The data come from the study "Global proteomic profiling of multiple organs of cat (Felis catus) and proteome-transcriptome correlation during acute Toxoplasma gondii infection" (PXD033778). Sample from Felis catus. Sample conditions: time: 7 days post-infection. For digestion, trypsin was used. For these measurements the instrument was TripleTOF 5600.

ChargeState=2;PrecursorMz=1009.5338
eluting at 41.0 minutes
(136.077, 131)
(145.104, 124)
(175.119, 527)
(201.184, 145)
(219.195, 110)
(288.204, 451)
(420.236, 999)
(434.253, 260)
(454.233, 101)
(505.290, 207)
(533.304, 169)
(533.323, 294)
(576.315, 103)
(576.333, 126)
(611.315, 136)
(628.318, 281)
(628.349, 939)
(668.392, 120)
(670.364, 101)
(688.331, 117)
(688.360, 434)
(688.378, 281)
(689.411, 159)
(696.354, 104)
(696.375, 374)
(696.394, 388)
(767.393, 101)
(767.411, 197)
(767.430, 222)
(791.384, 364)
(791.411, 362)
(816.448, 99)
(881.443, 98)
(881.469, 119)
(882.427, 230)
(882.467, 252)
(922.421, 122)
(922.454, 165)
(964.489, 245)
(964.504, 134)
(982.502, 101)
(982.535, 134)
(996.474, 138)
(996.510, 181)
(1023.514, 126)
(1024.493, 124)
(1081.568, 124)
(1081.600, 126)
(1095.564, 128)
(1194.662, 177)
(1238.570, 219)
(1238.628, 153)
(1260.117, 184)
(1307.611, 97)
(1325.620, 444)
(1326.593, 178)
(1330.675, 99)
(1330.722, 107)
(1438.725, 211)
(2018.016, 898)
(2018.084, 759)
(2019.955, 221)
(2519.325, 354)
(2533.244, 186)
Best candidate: (+304.21)-EAALVDVVNDGVEDLR
Posterior probability: 90%
PTMs: an iTRAQ 8-plex tag on the N-terminus | Bonds covered: 7 of 15 | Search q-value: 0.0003 | From protein: glutathione transferase (GSTP1, A0ABI7Z468) | Location: 314-329 | Protein's organism: Felis catus | Precursor neutral mass: 2017.053 Da | Residues whose order the peaks leave open: V5-D10, G11-D14
Fragment annotation: 175.119 = y1, 288.204 = y2, 434.253 = b1, 505.290 = b2, 576.333 = b3, 670.364 = y6-H2O, 688.360 = y6, 689.411 = b4, 1330.722 = b10